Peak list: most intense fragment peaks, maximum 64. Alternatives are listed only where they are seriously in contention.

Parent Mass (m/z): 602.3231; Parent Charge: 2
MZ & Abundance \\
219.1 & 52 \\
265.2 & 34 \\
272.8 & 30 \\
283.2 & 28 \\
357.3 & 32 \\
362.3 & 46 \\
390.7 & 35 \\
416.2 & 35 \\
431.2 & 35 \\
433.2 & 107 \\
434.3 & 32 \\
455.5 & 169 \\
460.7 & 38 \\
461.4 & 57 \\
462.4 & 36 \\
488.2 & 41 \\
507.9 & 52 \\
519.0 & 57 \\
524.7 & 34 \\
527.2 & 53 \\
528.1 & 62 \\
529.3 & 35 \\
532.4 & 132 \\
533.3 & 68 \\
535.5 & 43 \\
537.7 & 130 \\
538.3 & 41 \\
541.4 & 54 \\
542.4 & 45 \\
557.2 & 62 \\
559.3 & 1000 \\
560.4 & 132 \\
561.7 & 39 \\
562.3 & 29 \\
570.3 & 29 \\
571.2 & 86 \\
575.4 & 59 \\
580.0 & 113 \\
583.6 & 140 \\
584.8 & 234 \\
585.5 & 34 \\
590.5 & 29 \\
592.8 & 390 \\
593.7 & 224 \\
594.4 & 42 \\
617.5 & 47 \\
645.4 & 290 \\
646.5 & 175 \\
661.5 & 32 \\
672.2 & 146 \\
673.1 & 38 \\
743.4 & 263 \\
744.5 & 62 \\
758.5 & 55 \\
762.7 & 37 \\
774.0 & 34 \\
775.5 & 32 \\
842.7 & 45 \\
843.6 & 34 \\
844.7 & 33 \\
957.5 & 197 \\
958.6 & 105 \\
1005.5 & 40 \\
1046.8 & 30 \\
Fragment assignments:
ion	m/z
y5	559.3
y6 +I	672.2
y7 +A	743.4
y9 +DV	957.5
b3 +FVD	362.3
b4 +V	461.4
b5 +A	532.4
b6 +I	645.4
y3-H2O	357.3
y5-H2O	541.4
a2	219.1
a4	433.2
y5+i	560.4
y6+i	673.1
y7+i	744.5
y9+i	958.6
Likeliest peptide: FVDVAIPSNNK
How sure: 99%
Modifications: none | Share of listed intensity explained: 46% | Bonds covered: 5 of 10 | Source protein: Small ribosomal subunit protein uS2 (RPS0, A0A0C2WZV2) | Taxon: Serendipita vermifera

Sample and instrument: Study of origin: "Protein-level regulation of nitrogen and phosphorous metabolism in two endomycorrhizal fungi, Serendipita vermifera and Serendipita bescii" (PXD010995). Organism: Serendipita vermifera MAFF 305830. Experimental condition: method: 2D LC-MS/MS, LTQ Orbitrap. Proteolysis: trypsin. Fragments were measured at unit resolution, so match them within 0.5 m/z.